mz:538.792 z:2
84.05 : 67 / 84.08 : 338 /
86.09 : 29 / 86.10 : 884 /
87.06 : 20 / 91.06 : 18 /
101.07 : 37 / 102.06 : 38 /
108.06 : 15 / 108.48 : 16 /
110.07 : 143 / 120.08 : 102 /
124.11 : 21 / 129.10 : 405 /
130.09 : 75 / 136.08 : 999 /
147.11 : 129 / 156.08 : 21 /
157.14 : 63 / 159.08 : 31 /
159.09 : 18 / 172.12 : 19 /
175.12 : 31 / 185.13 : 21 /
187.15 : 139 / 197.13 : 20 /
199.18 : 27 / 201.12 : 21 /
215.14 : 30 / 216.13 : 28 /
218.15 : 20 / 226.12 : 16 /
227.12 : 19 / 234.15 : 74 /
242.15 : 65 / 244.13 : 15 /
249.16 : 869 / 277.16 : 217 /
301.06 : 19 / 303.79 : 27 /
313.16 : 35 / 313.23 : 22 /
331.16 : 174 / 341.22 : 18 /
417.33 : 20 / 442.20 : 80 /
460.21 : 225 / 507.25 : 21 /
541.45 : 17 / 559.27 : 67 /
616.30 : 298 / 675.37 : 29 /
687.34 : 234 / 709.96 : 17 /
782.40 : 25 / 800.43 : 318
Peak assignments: 147.11 is y1+ +K | 234.15 is y2+ +S | 460.21 is b4+ | 687.34 is b6+ +NL | 129.10 is y1-H2O+ | 130.09 is y1-NH3+ | 216.13 is y2-H2O+ | 442.20 is b4-H2O+ | 331.16 is a3+ | 84.08 is imm. K-NH3 | 86.10 is imm. L/I | 87.06 is imm. N
Candidates, best first:
- (ac)-TNTTNLRSK, firm, 99%
Molecular formula: C43H77N15O17
Theoretical neutral mass: 1075.5622 Da
Matched intensity: 40%
Measured neutral mass: 1075.569 Da

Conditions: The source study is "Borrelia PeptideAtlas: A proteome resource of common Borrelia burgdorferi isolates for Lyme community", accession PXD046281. This sample is of Borreliella burgdorferi origin. Recorded for this sample: strain: B31; time: stationary phase; method: Q Exactive.